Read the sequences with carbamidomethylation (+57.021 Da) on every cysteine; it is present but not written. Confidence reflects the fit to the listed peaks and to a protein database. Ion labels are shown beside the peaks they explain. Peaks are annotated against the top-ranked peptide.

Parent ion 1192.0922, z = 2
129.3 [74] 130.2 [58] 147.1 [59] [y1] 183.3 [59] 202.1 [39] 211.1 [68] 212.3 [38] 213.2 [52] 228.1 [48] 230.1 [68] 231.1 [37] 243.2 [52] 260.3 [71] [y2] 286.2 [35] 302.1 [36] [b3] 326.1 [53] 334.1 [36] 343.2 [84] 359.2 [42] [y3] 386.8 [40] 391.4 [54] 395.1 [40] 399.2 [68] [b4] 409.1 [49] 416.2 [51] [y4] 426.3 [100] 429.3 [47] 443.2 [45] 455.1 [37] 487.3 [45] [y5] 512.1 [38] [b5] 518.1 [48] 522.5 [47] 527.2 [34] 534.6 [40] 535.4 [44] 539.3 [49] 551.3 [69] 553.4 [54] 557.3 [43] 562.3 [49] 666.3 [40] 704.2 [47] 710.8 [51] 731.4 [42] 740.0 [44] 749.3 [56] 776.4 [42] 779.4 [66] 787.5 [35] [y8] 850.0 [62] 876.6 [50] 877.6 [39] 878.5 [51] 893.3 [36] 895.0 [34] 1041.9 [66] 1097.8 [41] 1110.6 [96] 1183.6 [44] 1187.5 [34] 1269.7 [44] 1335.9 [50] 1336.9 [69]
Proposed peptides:
- GEDPLVDDQNERDINSVAGVLK (confidence 90%)
Modified residues: none | Formula: C99H163N29O39 | Mass error: +1.5 ppm | Intensity explained: 14% | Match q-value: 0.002 | Order not fixed by the main ion series: G1-D3, V6-I14, N15-V17

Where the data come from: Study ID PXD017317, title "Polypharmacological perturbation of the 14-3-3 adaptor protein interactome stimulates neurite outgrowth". Sample species: Rattus norvegicus. Recorded for this sample: material: cortical neuron lysate; time: 7 days in vitro; extract: GST-14-3-3 epsilon pull-down. The enzyme used for digestion was trypsin. Run on Orbitrap Fusion. Expect fragment mass errors of up to 0.5 m/z.